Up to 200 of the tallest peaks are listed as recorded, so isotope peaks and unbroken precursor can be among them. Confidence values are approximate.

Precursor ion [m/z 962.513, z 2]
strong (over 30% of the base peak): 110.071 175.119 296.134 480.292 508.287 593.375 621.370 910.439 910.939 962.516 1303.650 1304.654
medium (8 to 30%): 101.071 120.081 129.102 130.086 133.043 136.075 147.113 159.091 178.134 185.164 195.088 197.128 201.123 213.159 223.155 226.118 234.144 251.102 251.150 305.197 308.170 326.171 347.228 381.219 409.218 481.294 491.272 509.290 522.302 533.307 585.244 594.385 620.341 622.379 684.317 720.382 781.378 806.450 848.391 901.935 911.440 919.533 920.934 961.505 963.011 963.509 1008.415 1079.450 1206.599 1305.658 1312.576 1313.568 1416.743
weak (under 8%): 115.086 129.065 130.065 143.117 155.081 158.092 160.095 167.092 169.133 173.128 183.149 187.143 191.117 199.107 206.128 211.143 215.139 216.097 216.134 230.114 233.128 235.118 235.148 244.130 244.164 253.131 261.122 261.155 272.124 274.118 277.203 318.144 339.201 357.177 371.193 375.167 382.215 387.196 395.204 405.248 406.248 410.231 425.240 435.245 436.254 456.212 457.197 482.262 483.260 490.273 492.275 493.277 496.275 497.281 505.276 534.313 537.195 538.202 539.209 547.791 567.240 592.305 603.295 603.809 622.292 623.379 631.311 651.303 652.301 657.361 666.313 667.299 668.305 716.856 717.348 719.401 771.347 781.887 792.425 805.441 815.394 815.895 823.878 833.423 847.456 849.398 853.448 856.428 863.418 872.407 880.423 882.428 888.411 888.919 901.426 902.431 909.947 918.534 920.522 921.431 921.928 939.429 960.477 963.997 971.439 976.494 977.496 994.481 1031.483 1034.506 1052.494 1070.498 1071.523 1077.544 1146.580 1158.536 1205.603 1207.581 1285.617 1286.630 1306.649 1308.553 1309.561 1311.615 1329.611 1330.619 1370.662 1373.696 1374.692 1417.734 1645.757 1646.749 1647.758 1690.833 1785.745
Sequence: LVTGHIPTEEQVSWLSK
Confidence: high
Elemental formula: C87H138N22O27; Intensity explained: 47%; Cleavages seen: 11 of 16; Organism: Homo sapiens; Measured neutral mass: 1923.011 Da; Stretches of unproven order: L1-V2, T3-H5, T8-E10
Peak annotations:
147.113 y1
234.144 y2
347.228 y3
533.307 y4
620.341 y5
719.401 y6
1206.599 y10
1303.650 y11
1416.743 y12
856.428 y15++
213.159 b2
508.287 b5
621.370 b6
1077.544 b10
1205.603 b11
129.102 y1-H2O
130.086 y1-NH3
216.134 y2-H2O
1286.630 y11-NH3
490.273 b5-H2O
1373.696 b13-H2O
185.164 a2
480.292 a5
593.375 a6
962.516 prec++
296.134 internal TGH
308.170 internal GHI
357.177 internal EQV
395.204 internal VTGH
409.218 internal TGHI
684.317 internal PTEEQV
101.071 imm(Q)
110.071 imm(H)
159.091 imm(W)
160.095 imm(W) M+1
235.148 y2 M+1
481.294 a5 M+1
509.290 b5 M+1
534.313 y4 M+1
622.379 b6 M+1
623.379 b6 M+2
963.011 prec++ M+1
963.509 prec++ M+2
1304.654 y11 M+1
1305.658 y11 M+2
1374.692 b13-H2O M+1

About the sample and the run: The sample derives from Homo sapiens. Recorded for this sample: run type: fraction series; strain: MHCC97H; material: cells; health: hepatocellular carcinoma; method: Q Exactive, data-dependent LC-MS/MS. Fragmentation: HCD.